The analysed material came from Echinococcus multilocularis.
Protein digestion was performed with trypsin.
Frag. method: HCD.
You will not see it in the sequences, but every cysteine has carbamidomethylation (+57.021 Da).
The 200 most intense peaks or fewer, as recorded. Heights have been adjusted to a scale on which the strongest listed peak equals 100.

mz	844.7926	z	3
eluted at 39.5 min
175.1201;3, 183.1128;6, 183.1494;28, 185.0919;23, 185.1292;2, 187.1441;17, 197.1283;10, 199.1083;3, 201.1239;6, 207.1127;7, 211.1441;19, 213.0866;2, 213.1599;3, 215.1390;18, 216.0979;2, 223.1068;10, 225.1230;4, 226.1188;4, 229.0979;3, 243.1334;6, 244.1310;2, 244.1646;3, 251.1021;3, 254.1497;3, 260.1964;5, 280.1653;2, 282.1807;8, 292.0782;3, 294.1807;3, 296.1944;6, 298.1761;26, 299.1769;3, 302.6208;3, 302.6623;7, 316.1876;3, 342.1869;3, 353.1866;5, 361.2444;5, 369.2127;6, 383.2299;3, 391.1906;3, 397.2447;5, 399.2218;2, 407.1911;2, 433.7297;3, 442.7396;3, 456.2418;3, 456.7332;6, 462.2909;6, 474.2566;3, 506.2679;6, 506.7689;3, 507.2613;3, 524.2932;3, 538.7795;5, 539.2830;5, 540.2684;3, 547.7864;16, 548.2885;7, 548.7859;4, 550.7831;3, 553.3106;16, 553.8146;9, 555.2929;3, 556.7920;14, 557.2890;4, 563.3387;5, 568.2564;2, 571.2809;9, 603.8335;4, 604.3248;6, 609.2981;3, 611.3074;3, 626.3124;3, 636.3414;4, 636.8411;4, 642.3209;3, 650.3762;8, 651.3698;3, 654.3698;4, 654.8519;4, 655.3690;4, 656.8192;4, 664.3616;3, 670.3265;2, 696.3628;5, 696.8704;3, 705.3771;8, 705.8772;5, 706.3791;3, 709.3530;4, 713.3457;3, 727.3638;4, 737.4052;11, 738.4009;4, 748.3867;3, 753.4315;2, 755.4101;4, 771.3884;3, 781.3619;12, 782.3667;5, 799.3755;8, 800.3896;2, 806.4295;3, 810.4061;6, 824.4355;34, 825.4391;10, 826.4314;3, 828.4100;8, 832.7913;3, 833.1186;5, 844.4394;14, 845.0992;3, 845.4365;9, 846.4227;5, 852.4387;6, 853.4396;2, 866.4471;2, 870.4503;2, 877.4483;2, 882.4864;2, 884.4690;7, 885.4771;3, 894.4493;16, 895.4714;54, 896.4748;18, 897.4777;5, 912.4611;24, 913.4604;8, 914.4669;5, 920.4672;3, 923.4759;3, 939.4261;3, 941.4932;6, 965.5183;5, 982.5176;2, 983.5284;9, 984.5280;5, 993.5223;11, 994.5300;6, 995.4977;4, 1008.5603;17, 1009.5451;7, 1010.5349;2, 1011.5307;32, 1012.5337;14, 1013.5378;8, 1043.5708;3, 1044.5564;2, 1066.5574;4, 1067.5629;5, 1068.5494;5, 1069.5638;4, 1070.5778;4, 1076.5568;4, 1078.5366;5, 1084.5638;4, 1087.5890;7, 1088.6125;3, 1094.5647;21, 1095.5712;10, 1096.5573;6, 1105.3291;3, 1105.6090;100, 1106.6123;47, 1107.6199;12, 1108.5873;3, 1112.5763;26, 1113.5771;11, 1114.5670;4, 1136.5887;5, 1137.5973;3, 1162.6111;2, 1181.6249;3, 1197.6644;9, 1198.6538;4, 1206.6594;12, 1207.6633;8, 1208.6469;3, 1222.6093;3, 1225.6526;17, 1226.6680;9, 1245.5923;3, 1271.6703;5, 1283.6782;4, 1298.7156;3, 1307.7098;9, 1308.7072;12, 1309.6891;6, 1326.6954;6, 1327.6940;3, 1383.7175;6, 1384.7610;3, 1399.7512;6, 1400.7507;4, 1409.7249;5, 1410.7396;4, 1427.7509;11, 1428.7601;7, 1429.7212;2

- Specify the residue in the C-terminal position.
  It is lysine (K).

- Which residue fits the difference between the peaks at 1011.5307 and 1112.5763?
  A gap of 101.0456 fits threonine (T), residue mass 101.0477.

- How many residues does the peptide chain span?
  A total of 24 residues.

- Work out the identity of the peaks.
  260.1964 [y2]; 361.2444 [y3]; 462.2909 [y4]; 563.3387 [y5]; 650.3762 [y6]; 737.4052 [y7]; 824.4355 [y8]; 895.4714 [y9]; 1008.5603 [y10]; 1105.6090 [y11]; 553.3106 [y11++]; 1206.6594 [y12]; 603.8335 [y12++]; 1307.7098 [y13]; 243.1334 [b2]; 571.2809 [b5]; 799.3755 [b7]; 912.4611 [b8]; 456.7332 [b8++]; 1011.5307 [b9]; 506.2679 [b9++]; 1112.5763 [b10]; 556.7920 [b10++]; 1225.6526 [b11]; 1326.6954 [b12]; 1427.7509 [b13]; 806.4295 [y8-H2O]; 1087.5890 [y11-H2O]; 225.1230 [b2-H2O]; 781.3619 [b7-H2O]; 391.1906 [b7-H2O++]; 894.4493 [b8-H2O]; 993.5223 [b9-H2O]; 1094.5647 [b10-H2O]; 547.7864 [b10-H2O++]; 1208.6469 [b11-NH3]; 604.3248 [b11-H2O++]; 1308.7072 [b12-H2O]; 1309.6891 [b12-NH3]; 654.8519 [b12-H2O++]; 705.3771 [b13-H2O++]; 215.1390 [a2]; 884.4690 [a8]; 983.5284 [a9]; 1197.6644 [a11]; 1298.7156 [a12]; 1399.7512 [a13]; 183.1128 [internal-VT-H2O]; 183.1494 [internal-PL-CO]; 185.1292 [internal-LA]; 199.1083 [internal-TP]; 201.1239 [internal-VT]; 211.1441 [internal-PL]; 213.1599 [internal-IV]; 282.1807 [internal-PLA]; 298.1761 [internal-TLT-H2O]; 316.1876 [internal-TLT]; 342.1869 [internal-PMI]; 369.2127 [internal-PLAS]; 383.2299 [internal-TPLA]; 456.2418 [internal-PLASS]; 299.1769 [internal-TLT-H2O isotope]; 506.7689 [b9++ isotope]; 548.2885 [b10-H2O++ isotope]; 548.7859 [b10-H2O++ 2nd isotope]; 553.8146 [y11++ isotope]; 557.2890 [b10++ isotope]; 705.8772 [b13-H2O++ isotope]; 706.3791 [b13-H2O++ 2nd isotope]; 782.3667 [b7-H2O isotope]; 825.4391 [y8 isotope]; 885.4771 [a8 isotope]; 896.4748 [y9 isotope]; 897.4777 [y9 2nd isotope]; 913.4604 [b8 isotope]; 914.4669 [b8 2nd isotope]; 984.5280 [a9 isotope]; 994.5300 [b9-H2O isotope]; 1012.5337 [b9 isotope]; 1013.5378 [b9 2nd isotope]; 1095.5712 [b10-H2O isotope]; 1106.6123 [y11 isotope]; 1107.6199 [y11 2nd isotope]; 1113.5771 [b10 isotope]; 1207.6633 [y12 isotope]; 1327.6940 [b12 isotope]; 1400.7507 [a13 isotope]; 1428.7601 [b13 isotope]

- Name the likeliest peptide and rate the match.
  ELDGRPMIVTLTTPLASSSTTTLK 99%

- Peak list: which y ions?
  y2, y3, y4, y5, y6, y7, y8, y9, y10, y11, y12 and y13.

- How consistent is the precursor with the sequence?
  theoretical_mz=844.7912; error=+1.7 ppm.